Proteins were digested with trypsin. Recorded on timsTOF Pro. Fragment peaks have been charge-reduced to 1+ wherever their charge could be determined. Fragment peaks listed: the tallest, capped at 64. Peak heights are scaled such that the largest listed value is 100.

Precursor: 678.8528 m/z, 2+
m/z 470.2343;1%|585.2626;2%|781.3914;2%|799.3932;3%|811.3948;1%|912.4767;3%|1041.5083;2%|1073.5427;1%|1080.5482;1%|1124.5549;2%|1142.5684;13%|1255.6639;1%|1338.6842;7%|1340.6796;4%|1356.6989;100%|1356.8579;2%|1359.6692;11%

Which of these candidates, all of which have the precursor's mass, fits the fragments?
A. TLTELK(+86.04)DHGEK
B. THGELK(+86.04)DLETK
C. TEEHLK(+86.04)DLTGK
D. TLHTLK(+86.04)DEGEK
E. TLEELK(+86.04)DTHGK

A fits best.

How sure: probable, 90%
Peak annotations:
mz,ion
470.23,y(4)
585.26,y(5)
799.39,y(6)
912.48,y(7)
1124.55,y(9)-H2O
1142.57,y(9)
1356.70,prec